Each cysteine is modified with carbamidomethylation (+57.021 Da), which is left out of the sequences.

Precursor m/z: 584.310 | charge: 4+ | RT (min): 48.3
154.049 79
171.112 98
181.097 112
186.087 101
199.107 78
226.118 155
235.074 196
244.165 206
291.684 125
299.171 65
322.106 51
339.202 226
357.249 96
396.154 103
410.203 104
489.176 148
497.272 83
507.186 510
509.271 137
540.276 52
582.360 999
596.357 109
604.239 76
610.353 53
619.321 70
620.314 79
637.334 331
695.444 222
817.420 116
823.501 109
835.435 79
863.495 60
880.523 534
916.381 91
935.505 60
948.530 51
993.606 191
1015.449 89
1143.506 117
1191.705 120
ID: SM[+15.9949]SGQPPTNVQPTIGQLPQLPK (near certain)
PTMs: oxidation on M2
Molecular formula: C101H168N28O33S
Theoretical neutral mass: 2333.2049 Da
Bond coverage: 14 of 21
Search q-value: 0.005
Order taken from the database: S1-M2, G4-Q5, P7-N9, P12-T13, P18-Q19, P21-K22
Labelled peaks: 171.112 internal IG, 181.097 internal PT-H2O, 186.087 internal GQ, 199.107 internal PT, 226.118 internal QP, 235.074 b2, 244.165 y2, 291.684 y5++, 299.171 internal IGQ, 322.106 b3, 339.202 internal QLP, 357.249 y3, 410.203 internal PPTN, 489.176 b5-H2O, 497.272 internal PTIGQ, 507.186 b5, 509.271 internal PPTNV, 540.276 internal PTNVQ, 582.360 y5, 596.357 y11++, 604.239 b6, 610.353 internal PTIGQL, 695.444 y6, 823.501 y7, 863.495 y8-NH3, 880.523 y8, 916.381 b9, 993.606 y9, 1015.449 b10, 1143.506 b11, 1191.705 y11

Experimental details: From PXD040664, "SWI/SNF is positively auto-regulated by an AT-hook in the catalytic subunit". organism=Saccharomyces cerevisiae. The sample: material: purified SWI/SNF complex bound to nucleosomes; treatment: BS3 crosslinking; dose: 115 uM BS3; time: 2 h crosslinking. Digest: trypsin. Instrument: LTQ Orbitrap Elite; fragmentation: HCD.